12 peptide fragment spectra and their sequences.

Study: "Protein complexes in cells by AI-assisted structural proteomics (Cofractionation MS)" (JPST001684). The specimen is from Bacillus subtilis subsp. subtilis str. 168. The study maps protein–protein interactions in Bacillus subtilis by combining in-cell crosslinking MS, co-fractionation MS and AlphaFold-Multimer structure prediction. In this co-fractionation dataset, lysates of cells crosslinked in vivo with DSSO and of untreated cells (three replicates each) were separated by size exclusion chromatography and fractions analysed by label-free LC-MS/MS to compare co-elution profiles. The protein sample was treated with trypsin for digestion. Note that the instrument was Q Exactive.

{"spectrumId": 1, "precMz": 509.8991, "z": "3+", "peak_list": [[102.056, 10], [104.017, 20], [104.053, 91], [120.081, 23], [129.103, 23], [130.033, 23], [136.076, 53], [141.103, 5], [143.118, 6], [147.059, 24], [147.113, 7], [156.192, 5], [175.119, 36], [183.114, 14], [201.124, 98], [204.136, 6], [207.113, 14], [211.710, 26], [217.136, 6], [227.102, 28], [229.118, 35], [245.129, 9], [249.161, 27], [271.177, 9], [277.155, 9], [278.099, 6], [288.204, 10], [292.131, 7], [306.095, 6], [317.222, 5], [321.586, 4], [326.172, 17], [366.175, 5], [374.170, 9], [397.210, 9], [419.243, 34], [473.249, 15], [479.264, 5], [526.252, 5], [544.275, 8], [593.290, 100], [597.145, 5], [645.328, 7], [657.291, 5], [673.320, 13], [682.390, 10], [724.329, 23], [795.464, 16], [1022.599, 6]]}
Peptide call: FPEVAEMMC[+71.0371]MIR, high, 90%
Ion assignments: 102.056 -> imm(E) | 104.053 -> imm(M) | 120.081 -> imm(F) | 175.119 -> y(1) | 201.124 -> int(EV-CO) | 217.136 -> a(2) | 227.102 -> int(PE) | 229.118 -> int(EV) | 245.129 -> b(2) | 271.177 -> y(2)-NH3 | 278.099 -> int(MC[+71.0371]-CO) | 288.204 -> y(2) | 306.095 -> int(MC[+71.0371]) | 326.172 -> int(PEV) | 374.170 -> b(3) | 397.210 -> int(PEVA) | 419.243 -> y(3) | 526.252 -> int(PEVAE) | 544.275 -> b(5) | 593.290 -> y(4) | 645.328 -> a(6) | 657.291 -> int(PEVAEM) | 673.320 -> b(6) | 724.329 -> y(5)

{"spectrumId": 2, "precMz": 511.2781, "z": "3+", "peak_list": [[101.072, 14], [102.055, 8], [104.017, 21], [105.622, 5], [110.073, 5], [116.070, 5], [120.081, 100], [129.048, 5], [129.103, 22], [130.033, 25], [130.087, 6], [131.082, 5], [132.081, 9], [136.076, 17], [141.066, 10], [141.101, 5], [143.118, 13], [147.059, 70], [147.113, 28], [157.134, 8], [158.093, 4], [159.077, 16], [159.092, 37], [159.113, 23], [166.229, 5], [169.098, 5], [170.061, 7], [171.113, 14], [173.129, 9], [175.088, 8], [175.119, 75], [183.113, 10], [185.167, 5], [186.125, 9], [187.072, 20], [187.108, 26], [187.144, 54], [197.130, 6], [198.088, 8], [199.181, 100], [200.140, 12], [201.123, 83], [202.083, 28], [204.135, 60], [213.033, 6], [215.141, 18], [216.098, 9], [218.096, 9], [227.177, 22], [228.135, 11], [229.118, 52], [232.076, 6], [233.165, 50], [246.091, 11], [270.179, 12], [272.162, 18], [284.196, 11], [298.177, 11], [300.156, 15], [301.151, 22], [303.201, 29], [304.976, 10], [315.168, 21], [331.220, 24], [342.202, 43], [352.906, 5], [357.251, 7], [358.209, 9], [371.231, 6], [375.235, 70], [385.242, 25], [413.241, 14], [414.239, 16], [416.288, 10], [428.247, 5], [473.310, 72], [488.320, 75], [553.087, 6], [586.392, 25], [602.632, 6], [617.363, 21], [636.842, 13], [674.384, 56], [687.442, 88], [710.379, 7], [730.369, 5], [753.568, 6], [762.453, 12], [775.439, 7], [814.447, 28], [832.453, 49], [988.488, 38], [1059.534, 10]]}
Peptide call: ILDLAC[+71.0371]GTGEISIR, high, 90%
Ion assignments: 102.055 -> imm(E) | 158.093 -> y(1)-NH3 | 175.119 -> y(1) | 198.088 -> int(GTG-H2O) | 199.181 -> a(2) | 216.098 -> int(GTG) | 227.177 -> b(2) | 300.156 -> int(DLA) | 342.202 -> b(3) | 358.209 -> y(3)-NH3 | 375.235 -> y(3) | 413.241 -> int(LDLA) | 488.320 -> y(4) | 617.363 -> y(5) | 674.384 -> y(6) | 775.439 -> y(7) | 814.447 -> y(8)-H2O | 832.453 -> y(8) | 988.488 -> y(9)-H2O | 1059.534 -> y(10)-H2O

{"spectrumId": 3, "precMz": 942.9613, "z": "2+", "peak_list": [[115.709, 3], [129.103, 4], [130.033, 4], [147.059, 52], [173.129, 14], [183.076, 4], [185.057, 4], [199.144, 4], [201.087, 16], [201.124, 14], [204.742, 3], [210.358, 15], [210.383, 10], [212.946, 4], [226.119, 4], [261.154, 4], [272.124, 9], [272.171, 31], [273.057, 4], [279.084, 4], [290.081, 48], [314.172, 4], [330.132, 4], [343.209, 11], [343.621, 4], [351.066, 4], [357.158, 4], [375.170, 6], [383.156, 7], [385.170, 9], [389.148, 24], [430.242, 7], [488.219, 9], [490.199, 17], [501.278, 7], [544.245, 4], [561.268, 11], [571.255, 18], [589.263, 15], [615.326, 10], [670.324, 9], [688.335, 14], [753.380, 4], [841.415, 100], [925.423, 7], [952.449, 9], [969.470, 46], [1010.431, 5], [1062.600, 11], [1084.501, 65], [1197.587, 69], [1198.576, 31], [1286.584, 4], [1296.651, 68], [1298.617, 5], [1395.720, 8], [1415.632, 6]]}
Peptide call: SLC[+71.0371]DVVLDQPENASAPR, high, 90%
Ion assignments: 173.129 -> a(2) | 199.144 -> int(VV) | 201.124 -> b(2) | 226.119 -> int(QP) | 272.171 -> y(2) | 290.081 -> int(C[+71.0371]D) | 314.172 -> int(DVV) | 343.209 -> y(3) | 357.158 -> b(3)-H2O | 375.170 -> b(3) | 389.148 -> int(C[+71.0371]DV) | 430.242 -> y(4) | 488.219 -> int(C[+71.0371]DVV) | 490.199 -> b(4) | 501.278 -> y(5) | 561.268 -> a(5) | 571.255 -> b(5)-H2O | 589.263 -> b(5) | 615.326 -> y(6) | 670.324 -> b(6)-H2O | 688.335 -> b(6) | 841.415 -> y(8) | 952.449 -> y(9)-NH3 | 969.470 -> y(9) | 1084.501 -> y(10) | 1197.587 -> y(11) | 1296.651 -> y(12) | 1395.720 -> y(13)

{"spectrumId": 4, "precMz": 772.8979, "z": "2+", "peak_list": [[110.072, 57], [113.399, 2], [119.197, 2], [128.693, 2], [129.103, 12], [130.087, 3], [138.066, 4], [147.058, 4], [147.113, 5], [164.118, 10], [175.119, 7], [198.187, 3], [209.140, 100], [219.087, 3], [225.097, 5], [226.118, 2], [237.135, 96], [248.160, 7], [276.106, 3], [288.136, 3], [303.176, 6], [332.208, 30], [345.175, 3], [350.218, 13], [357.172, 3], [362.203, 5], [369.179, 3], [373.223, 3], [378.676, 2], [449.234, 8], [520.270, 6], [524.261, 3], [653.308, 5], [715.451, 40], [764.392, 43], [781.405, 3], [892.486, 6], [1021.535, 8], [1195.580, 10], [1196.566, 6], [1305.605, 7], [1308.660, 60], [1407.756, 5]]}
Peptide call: HVLC[+71.0371]EKPFASNTK, high, 90%
Ion assignments: 110.072 -> imm(H) | 129.103 -> y(1)-H2O | 130.087 -> y(1)-NH3 | 147.113 -> y(1) | 209.140 -> a(2) | 237.135 -> b(2) | 248.160 -> y(2) | 288.136 -> int(LC[+71.0371]) | 332.208 -> b(3)-H2O | 345.175 -> y(3)-NH3 | 350.218 -> b(3) | 362.203 -> y(3) | 373.223 -> int(KPF) | 449.234 -> y(4) | 520.270 -> y(5) | 524.261 -> b(4) | 653.308 -> b(5) | 764.392 -> y(7) | 781.405 -> b(6) | 892.486 -> y(8) | 1021.535 -> y(9) | 1195.580 -> y(10) | 1308.660 -> y(11)

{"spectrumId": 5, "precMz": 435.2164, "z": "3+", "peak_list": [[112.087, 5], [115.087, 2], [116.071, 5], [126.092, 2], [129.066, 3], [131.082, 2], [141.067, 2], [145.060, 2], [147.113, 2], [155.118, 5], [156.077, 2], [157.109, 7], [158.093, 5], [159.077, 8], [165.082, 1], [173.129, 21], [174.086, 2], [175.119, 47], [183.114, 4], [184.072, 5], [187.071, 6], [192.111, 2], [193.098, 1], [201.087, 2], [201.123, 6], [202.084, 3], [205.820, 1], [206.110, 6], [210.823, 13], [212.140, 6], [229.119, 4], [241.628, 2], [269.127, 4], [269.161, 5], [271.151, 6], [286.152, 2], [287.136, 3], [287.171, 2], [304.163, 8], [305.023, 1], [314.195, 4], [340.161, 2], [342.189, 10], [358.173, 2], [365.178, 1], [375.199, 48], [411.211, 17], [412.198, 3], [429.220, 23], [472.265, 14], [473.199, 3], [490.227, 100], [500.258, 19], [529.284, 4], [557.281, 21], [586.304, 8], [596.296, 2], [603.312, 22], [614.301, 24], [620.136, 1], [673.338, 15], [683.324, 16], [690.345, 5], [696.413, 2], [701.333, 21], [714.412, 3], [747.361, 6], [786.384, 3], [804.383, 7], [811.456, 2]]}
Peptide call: RNASAGGSLDAER, very high, 99%
Ion assignments: 112.087 -> imm(R-NH3) | 129.066 -> int(AG) | 131.082 -> int(AS-CO) | 141.067 -> int(AS-H2O) | 145.060 -> int(GS) | 157.109 -> y(1)-H2O | 158.093 -> y(1)-NH3 | 159.077 -> int(AS) | 173.129 -> int(SL-CO) | 175.119 -> y(1) | 183.114 -> int(SL-H2O) | 184.072 -> int(GGS-H2O) | 187.071 -> int(DA) | 201.087 -> int(AE) | 201.123 -> int(SL) | 202.084 -> int(GGS) | 206.110 -> b(4)-H2O 2+ | 229.119 -> int(LD) | 241.628 -> b(5)-H2O 2+ | 271.151 -> b(2) | 286.152 -> y(2)-H2O | 287.136 -> y(2)-NH3 | 304.163 -> y(2) | 314.195 -> a(3) | 342.189 -> b(3) | 358.173 -> y(3)-NH3 | 365.178 -> y(7)-H2O 2+ | 375.199 -> y(3) | 411.211 -> b(4)-H2O | 412.198 -> b(4)-NH3 | 429.220 -> b(4) | 472.265 -> a(5) | 473.199 -> y(4)-NH3 | 490.227 -> y(4) | 500.258 -> b(5) | 529.284 -> a(6) | 557.281 -> b(6) | 586.304 -> a(7) | 596.296 -> b(7)-H2O | 603.312 -> y(5) | 614.301 -> b(7) | 673.338 -> a(8) | 683.324 -> b(8)-H2O | 690.345 -> y(6) | 701.333 -> b(8) | 747.361 -> y(7) | 804.383 -> y(8)

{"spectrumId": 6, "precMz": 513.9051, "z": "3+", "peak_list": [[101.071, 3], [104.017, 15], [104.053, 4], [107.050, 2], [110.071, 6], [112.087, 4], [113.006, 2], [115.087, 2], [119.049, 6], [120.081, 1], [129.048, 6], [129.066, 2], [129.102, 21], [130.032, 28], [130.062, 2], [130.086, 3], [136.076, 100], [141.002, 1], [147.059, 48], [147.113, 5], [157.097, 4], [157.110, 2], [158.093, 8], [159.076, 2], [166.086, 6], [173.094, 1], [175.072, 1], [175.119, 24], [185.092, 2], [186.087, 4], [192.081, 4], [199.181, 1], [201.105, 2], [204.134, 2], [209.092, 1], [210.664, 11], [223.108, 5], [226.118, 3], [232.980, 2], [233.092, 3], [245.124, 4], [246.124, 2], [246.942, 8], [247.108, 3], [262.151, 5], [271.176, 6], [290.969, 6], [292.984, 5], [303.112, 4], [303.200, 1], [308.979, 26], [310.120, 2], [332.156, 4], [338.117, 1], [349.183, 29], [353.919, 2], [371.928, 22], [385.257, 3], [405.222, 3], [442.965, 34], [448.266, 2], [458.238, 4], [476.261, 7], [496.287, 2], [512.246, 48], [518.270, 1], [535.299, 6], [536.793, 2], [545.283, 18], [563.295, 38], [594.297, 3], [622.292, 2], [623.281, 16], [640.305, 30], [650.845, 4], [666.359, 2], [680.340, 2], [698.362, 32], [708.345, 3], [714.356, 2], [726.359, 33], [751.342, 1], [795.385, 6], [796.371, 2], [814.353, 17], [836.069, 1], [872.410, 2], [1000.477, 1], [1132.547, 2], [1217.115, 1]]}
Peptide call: RFTASYC[+71.0371]QYSSR, high, 90%
Ion assignments: 101.071 -> imm(Q) | 112.087 -> imm(R-NH3) | 120.081 -> imm(F) | 136.076 -> imm(Y) | 157.110 -> y(1)-H2O | 158.093 -> y(1)-NH3 | 159.076 -> int(AS) | 173.094 -> int(TA) | 175.072 -> int(SS) | 175.119 -> y(1) | 245.124 -> y(2)-NH3 | 262.151 -> y(2) | 303.112 -> int(C[+71.0371]Q) | 310.120 -> int(YC[+71.0371]-CO) | 332.156 -> y(3)-NH3 | 338.117 -> int(YC[+71.0371]) | 349.183 -> y(3) | 405.222 -> b(3) | 448.266 -> a(4) | 476.261 -> b(4) | 512.246 -> y(4) | 535.299 -> a(5) | 545.283 -> b(5)-H2O | 563.295 -> b(5) | 622.292 -> y(5)-H2O | 623.281 -> y(5)-NH3 | 640.305 -> y(5) | 698.362 -> a(6) | 708.345 -> b(6)-H2O | 726.359 -> b(6) | 814.353 -> y(6)

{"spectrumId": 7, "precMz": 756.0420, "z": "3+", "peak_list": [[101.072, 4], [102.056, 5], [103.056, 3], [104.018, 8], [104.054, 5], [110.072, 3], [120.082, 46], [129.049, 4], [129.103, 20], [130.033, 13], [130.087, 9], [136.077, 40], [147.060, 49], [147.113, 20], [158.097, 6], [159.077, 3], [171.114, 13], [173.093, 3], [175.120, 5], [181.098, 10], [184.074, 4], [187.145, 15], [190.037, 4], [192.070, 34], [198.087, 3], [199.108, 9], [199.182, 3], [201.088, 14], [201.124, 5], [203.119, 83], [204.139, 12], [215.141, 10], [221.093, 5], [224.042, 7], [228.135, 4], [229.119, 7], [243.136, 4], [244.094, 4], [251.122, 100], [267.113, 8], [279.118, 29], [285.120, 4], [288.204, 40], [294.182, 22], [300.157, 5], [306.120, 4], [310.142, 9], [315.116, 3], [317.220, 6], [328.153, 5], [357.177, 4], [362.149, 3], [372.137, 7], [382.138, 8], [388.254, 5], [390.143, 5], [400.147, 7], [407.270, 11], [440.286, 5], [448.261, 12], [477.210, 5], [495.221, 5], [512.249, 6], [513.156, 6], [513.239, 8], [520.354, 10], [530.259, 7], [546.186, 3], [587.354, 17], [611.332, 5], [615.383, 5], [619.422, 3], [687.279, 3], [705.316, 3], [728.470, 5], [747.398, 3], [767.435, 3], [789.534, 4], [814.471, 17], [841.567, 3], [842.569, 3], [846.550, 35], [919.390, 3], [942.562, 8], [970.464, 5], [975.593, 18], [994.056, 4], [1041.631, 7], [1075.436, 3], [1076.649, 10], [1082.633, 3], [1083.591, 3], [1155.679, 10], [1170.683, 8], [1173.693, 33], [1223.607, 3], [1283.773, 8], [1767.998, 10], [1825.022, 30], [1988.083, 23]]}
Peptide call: GSGTNLC[+71.0371]GGTC[+71.0371]PTEGGLVLLFK, high, 90%
Ion assignments: 102.056 -> imm(E) | 120.082 -> imm(F) | 129.103 -> y(1)-H2O | 130.087 -> y(1)-NH3 | 147.113 -> y(1) | 184.074 -> b(3)-H2O | 204.139 -> y(3) 2+ | 228.135 -> int(GGL) | 244.094 -> int(EGG) | 285.120 -> b(4)-H2O | 294.182 -> y(2) | 310.142 -> int(PTE-H2O) | 328.153 -> int(PTE) | 357.177 -> int(EGGL) | 400.147 -> b(5)-NH3 | 407.270 -> y(3) | 512.249 -> b(6)-H2O | 513.239 -> b(6)-NH3 | 520.354 -> y(4) | 530.259 -> b(6) | 587.354 -> y(11) 2+ | 619.422 -> y(5) | 687.279 -> b(7)-NH3 | 789.534 -> y(7) | 846.550 -> y(8) | 919.390 -> b(10) | 975.593 -> y(9) | 1075.436 -> b(11)-H2O | 1076.649 -> y(10) | 1155.679 -> y(11)-H2O | 1173.693 -> y(11)

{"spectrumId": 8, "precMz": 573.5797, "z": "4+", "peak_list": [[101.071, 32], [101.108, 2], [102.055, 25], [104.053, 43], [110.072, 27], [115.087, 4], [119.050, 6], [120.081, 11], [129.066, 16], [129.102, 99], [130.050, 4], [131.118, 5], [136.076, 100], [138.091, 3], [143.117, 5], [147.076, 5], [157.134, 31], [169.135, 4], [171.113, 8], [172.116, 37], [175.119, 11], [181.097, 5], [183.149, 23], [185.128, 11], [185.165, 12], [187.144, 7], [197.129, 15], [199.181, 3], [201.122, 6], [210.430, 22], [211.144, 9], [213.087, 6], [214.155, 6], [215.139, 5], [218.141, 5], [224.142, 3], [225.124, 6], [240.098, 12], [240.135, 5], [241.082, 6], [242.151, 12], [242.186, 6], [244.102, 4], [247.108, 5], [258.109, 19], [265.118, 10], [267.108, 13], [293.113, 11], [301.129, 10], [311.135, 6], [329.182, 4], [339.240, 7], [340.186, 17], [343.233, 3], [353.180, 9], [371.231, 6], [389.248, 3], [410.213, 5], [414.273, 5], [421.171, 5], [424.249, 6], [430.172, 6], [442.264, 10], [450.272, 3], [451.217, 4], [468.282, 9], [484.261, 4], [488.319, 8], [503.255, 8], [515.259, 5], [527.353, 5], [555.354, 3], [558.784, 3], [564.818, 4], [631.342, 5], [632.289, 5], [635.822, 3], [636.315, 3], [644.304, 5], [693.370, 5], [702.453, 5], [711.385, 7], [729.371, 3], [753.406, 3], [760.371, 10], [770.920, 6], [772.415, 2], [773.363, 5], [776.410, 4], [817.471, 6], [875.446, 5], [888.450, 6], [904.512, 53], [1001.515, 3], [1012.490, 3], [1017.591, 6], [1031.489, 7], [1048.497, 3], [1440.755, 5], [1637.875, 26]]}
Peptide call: ALSGLIVPTEGSITIKGEQLHK, high, 90%
Ion assignments: 101.071 -> imm(Q) | 101.108 -> imm(K) | 102.055 -> imm(E) | 110.072 -> imm(H) | 129.102 -> y(1)-H2O | 157.134 -> a(2) | 185.128 -> b(2) | 329.182 -> b(4) | 414.273 -> a(5) | 424.249 -> b(5)-H2O | 442.264 -> b(5) | 527.353 -> a(6) | 555.354 -> b(6) | 693.370 -> y(6)-H2O | 711.385 -> y(6) | 770.920 -> y(14) 2+ | 1637.875 -> y(15)

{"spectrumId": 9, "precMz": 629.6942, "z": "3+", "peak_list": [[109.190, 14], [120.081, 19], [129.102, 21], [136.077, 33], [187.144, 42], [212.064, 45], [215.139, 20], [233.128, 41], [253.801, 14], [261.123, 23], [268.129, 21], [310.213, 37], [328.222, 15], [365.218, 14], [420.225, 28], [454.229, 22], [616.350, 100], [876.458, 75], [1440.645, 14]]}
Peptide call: LTLLPSTVSVPYPVC[+71.0371]VK, high, 90%
Ion assignments: 129.102 -> y(1)-H2O | 136.077 -> imm(Y) | 187.144 -> a(2) | 215.139 -> b(2) | 233.128 -> int(PY-CO) | 261.123 -> int(PY) | 310.213 -> b(3)-H2O | 328.222 -> b(3) | 420.225 -> y(3) | 616.350 -> y(5) | 876.458 -> y(7)

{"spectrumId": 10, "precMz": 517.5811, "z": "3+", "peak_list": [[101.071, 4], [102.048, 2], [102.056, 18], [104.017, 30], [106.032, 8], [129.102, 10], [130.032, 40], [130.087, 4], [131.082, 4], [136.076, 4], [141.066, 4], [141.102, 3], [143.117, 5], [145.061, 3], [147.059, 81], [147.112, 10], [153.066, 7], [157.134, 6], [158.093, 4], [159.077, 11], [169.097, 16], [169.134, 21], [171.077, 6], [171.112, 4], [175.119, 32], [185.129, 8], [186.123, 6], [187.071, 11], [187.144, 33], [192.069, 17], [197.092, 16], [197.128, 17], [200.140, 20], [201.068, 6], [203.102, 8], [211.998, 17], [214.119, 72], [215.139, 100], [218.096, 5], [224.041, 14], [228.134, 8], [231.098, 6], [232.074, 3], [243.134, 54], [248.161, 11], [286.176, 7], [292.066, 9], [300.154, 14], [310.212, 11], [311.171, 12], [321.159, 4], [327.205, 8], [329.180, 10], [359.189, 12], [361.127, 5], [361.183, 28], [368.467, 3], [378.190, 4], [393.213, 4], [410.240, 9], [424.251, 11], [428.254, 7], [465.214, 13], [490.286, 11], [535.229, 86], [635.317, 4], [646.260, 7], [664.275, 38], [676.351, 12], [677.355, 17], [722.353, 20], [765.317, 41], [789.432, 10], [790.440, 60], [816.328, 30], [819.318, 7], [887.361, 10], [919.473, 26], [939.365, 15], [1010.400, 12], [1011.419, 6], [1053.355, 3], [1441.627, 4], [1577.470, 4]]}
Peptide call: VNITLAC[+71.0371]TEC[+71.0371]GER, high, 90%
Ion assignments: 102.056 -> imm(E) | 158.093 -> y(1)-NH3 | 175.119 -> y(1) | 186.123 -> a(2) | 197.092 -> b(2)-NH3 | 214.119 -> b(2) | 286.176 -> int(TLA) | 311.171 -> int(NIT-H2O) | 327.205 -> b(3) | 329.180 -> int(NIT) | 361.183 -> y(3) | 410.240 -> b(4)-H2O | 428.254 -> b(4) | 535.229 -> y(4) | 646.260 -> y(5)-H2O | 664.275 -> y(5) | 765.317 -> y(6) | 939.365 -> y(7) | 1010.400 -> y(8)

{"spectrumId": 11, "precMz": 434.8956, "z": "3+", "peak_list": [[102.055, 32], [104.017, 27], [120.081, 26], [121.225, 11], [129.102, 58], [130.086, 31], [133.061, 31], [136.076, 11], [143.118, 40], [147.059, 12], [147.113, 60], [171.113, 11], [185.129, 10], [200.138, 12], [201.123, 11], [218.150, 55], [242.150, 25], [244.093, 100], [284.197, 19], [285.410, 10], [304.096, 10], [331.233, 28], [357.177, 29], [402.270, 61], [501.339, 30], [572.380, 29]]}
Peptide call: DQIC[+71.0371]EAAVALAK, high, 90%
Ion assignments: 102.055 -> imm(E) | 129.102 -> y(1)-H2O | 130.086 -> y(1)-NH3 | 143.118 -> int(AV-CO) | 147.113 -> y(1) | 171.113 -> int(AV) | 185.129 -> int(AL) | 200.138 -> y(2)-H2O | 201.123 -> y(2)-NH3 | 218.150 -> y(2) | 242.150 -> int(QI) | 244.093 -> b(2) | 284.197 -> int(VAL) | 304.096 -> int(C[+71.0371]E) | 331.233 -> y(3) | 357.177 -> b(3) | 402.270 -> y(4) | 501.339 -> y(5) | 572.380 -> y(6)

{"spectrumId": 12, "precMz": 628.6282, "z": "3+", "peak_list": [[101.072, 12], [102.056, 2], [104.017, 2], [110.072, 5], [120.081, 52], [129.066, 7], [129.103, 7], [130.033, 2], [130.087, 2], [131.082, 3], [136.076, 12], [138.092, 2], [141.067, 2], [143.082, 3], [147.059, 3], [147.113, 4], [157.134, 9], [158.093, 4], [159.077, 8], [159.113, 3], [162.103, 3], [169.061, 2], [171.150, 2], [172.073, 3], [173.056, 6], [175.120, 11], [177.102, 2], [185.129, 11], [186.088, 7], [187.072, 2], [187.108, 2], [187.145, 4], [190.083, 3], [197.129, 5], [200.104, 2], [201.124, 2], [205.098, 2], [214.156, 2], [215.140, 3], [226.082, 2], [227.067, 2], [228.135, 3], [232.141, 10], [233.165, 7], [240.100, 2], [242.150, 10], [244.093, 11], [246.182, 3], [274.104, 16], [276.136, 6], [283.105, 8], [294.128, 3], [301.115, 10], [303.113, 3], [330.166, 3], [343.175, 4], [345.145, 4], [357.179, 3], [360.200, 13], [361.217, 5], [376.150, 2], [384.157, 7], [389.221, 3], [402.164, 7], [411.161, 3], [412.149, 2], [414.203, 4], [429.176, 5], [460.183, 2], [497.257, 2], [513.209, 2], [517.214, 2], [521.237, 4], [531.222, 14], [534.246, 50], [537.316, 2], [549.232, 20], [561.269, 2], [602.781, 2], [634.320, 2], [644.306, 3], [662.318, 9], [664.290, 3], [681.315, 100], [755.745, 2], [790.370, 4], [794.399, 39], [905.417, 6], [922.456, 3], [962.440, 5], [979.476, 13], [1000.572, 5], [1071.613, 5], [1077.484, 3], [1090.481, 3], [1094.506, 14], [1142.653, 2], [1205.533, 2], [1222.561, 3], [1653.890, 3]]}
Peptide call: TGDAGFIQDGQIFC[+71.0371]QGR, high, 90%
Ion assignments: 101.072 -> imm(Q) | 120.081 -> imm(F) | 129.066 -> int(AG) | 131.082 -> a(2) | 141.067 -> b(2)-H2O | 158.093 -> y(1)-NH3 | 159.077 -> b(2) | 173.056 -> int(GD) | 175.120 -> y(1) | 177.102 -> int(GF-CO) | 186.088 -> int(GQ) | 187.072 -> int(DA) | 205.098 -> int(GF) | 214.156 -> int(IQ-CO) | 232.141 -> y(2) | 242.150 -> int(IQ) | 244.093 -> int(QD) | 274.104 -> b(3) | 276.136 -> int(AGF) | 301.115 -> int(QDG) | 303.113 -> int(C[+71.0371]Q) | 343.175 -> y(3)-NH3 | 345.145 -> b(4) | 357.179 -> int(IQD) | 360.200 -> y(3) | 389.221 -> int(FIQ) | 402.164 -> b(5) | 429.176 -> int(QDGQ) | 521.237 -> a(6) | 531.222 -> b(6)-H2O | 534.246 -> y(4) | 549.232 -> b(6) | 602.781 -> y(10)-H2O 2+ | 634.320 -> a(7) | 644.306 -> b(7)-H2O | 662.318 -> b(7) | 664.290 -> y(5)-NH3 | 681.315 -> y(5) | 790.370 -> b(8) | 794.399 -> y(6) | 922.456 -> y(7) | 979.476 -> y(8) | 1077.484 -> y(9)-NH3 | 1090.481 -> b(11) | 1094.506 -> y(9) | 1205.533 -> y(10)-NH3 | 1222.561 -> y(10)